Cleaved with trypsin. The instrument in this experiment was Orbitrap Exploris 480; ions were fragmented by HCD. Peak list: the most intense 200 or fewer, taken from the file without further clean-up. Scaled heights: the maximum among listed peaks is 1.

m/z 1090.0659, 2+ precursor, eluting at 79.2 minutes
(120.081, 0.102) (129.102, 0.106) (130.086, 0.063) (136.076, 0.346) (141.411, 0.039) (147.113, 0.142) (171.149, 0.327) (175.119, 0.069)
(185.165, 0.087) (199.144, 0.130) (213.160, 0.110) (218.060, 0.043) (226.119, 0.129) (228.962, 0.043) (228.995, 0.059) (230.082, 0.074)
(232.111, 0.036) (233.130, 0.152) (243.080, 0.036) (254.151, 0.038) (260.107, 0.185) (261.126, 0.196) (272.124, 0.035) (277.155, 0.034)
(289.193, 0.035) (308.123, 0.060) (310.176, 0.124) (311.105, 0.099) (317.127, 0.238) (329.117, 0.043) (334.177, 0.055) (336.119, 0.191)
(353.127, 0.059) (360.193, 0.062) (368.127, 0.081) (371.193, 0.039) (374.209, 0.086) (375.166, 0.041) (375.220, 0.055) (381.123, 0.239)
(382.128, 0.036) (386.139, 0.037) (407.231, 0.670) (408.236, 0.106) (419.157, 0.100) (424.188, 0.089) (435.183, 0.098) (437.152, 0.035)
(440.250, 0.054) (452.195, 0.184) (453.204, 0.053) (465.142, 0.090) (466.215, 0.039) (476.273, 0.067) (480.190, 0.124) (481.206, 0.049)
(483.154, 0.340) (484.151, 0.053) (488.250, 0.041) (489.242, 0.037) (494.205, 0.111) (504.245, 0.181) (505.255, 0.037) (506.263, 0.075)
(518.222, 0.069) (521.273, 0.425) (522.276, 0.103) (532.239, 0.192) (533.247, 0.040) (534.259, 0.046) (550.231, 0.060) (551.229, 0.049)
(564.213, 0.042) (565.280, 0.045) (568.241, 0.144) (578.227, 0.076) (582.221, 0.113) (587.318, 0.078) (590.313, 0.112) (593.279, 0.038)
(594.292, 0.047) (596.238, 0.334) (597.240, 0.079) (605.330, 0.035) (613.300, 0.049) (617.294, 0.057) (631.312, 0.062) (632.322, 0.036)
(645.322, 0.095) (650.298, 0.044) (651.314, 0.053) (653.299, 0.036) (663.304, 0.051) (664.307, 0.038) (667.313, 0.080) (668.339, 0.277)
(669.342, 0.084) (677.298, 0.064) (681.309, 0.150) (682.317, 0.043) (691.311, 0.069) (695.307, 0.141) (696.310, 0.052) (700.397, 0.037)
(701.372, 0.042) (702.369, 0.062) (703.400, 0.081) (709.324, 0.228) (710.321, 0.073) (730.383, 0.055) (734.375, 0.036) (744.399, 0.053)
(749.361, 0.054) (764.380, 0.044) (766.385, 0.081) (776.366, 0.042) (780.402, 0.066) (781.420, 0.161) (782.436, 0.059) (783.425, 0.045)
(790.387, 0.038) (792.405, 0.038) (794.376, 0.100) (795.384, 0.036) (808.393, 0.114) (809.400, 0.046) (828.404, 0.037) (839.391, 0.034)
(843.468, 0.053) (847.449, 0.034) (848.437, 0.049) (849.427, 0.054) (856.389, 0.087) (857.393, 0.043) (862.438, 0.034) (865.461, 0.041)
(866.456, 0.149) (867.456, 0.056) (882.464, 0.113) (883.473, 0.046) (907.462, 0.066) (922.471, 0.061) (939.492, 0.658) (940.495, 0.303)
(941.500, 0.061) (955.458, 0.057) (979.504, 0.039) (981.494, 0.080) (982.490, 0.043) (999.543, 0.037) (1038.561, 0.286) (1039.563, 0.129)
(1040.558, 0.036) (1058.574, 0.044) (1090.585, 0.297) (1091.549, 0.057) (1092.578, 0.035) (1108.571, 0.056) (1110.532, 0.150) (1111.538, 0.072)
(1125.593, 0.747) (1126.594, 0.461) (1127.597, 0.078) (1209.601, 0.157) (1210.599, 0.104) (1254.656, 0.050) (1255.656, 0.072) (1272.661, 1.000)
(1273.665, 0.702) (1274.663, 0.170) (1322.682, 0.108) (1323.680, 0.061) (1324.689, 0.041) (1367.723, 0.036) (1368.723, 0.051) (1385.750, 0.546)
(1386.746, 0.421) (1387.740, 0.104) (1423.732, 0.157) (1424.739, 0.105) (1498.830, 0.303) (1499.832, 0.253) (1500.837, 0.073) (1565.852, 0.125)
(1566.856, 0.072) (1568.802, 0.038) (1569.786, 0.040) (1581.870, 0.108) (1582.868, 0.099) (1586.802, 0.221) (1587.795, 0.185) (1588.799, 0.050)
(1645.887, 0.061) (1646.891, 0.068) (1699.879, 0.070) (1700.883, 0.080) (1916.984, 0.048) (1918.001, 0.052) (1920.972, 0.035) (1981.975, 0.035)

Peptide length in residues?
19 residues long.

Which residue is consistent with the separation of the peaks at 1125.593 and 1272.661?
The spacing of 147.068 matches phenylalanine (F), whose residue mass is 147.068.

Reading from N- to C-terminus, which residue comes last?
Lysine, K.

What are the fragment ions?
1272.661  y11
1125.593  y10
1273.665  y11 isotope
407.231  y3
939.492  y8
1385.750  y12
1126.594  y10 isotope
521.273  y4
1386.746  y12 isotope
136.076  imm. Y
483.154  int. N[Deamidated]GYM[Oxidation]
171.149  a2
1498.830  y13
940.495  y8 isotope
1038.561  y9
668.339  y5
1499.832  y13 isotope
261.126  int. M[Oxidation]L
336.119  int. N[Deamidated]GY
504.245  y4-NH3
1274.663  y11 2nd isotope
781.420  y6
233.130  int. M[Oxidation]L-CO
147.113  y1
199.144  b2
1039.563  y9 isotope
310.176  y2
882.464  y7
1581.870  y14-CH4SO
408.236  y3 isotope
129.102  y1-H2O
1387.740  y12 2nd isotope
522.276  y4 isotope
120.081  imm. F
794.376  b7
311.105  int. YM[Oxidation]
1582.868  y14-CH4SO isotope
424.188  int. YM[Oxidation]L
374.209  int. M[Oxidation]LL
669.342  y5 isotope
766.385  a7
368.127  int. GYM[Oxidation]
1127.597  y10 2nd isotope
506.263  a5
1500.837  y13 2nd isotope
1255.656  y11-H2O isotope
1646.891  y14 isotope
907.462  b8
130.086  y1-NH3
1645.887  y14
941.500  y8 2nd isotope
922.471  y8-NH3
617.294  b6-CH4SO
1108.571  y10-NH3
334.177  int. FSV
651.314  y5-NH3
1918.001  y17-CH4SO isotope
1368.723  y12-NH3
1254.656  y11-H2O
1916.984  y17-CH4SO
883.473  y7 isotope
534.259  b5
776.366  b7-H2O
375.166  int. NPY
371.193  b4
795.384  b7 isotope
1367.723  y12-H2O
1040.558  y9 2nd isotope
272.124  int. VN[Deamidated]G

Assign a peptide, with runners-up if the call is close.
VVN[Deamidated]GYM[Oxidation]LLFSVGTLFNPYK, 95%

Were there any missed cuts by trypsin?
No missed cleavages.

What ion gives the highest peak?
Ion y11 is the peak at m/z 1272.661: the last 11 residues (FSVGTLFNPYK), charge 1+.